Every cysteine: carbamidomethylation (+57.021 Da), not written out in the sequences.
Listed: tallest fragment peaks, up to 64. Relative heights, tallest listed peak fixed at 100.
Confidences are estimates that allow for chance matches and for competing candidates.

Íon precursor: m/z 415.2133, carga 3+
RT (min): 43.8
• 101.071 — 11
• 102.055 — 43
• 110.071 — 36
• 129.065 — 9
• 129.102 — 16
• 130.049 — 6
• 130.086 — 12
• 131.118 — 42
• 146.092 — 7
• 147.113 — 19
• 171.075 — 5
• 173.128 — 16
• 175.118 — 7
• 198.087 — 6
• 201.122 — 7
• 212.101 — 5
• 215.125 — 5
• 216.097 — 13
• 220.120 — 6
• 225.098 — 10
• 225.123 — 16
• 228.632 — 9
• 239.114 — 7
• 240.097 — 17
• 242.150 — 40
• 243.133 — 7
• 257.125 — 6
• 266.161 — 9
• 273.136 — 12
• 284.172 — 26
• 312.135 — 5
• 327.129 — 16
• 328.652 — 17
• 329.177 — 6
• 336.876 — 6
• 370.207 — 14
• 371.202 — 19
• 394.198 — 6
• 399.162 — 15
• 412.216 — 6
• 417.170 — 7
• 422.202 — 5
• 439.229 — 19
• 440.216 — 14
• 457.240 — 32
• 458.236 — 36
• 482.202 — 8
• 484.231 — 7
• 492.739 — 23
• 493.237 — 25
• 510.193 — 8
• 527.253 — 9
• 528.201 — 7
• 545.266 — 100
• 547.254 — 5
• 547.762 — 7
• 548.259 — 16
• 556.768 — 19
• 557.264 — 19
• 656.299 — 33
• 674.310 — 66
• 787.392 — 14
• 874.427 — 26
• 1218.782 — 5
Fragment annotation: 101.071 is immonium Q | 102.055 is immonium E | 110.071 is immonium H | 129.102 is y(1)-H2O | 130.086 is y(1)-NH3 | 147.113 is y(1) | 173.128 is internal SL-CO | 198.087 is internal QS-H2O | 201.122 is internal SL | 216.097 is internal QS | 225.098 is internal SH | 225.123 is b(2)-NH3 | 242.150 is b(2) | 243.133 is internal LE | 257.125 is internal QQ | 266.161 is y(2)-H2O | 273.136 is y(5) 2+ | 284.172 is y(2) | 328.652 is y(6)-H2O 2+ | 370.207 is b(3) | 371.202 is y(3) | 394.198 is y(7) 2+ | 399.162 is internal SSSH | 439.229 is b(4)-H2O | 440.216 is b(4)-NH3 | 457.240 is b(4) | 458.236 is y(4) | 492.739 is y(9)-H2O 2+ | 493.237 is y(9)-NH3 2+ | 527.253 is y(5)-H2O | 545.266 is y(5) | 556.768 is y(10)-H2O 2+ | 557.264 is y(10)-NH3 2+ | 656.299 is y(6)-H2O | 674.310 is y(6) | 787.392 is y(7) | 874.427 is y(8)
Candidates:
- LQQSLESSSHK | 0.99
Modified residues: none
Formula: C51H86N16O20
Precursor mass error: -1.9 ppm
Intensity explained: 77%
Backbone bonds with an ion: 9 of 10
Source protein: Protein Daple (CCDC88C, Q9P219)
Organism: Homo sapiens
Observed mass: 1242.618 Da
Order not shown by the fragments: L1-Q2

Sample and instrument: organism=Homo sapiens. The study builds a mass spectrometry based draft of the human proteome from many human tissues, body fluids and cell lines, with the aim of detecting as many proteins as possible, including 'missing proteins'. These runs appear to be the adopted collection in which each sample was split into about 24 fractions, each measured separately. Digestion enzyme: trypsin. Which fragmentation method? HCD.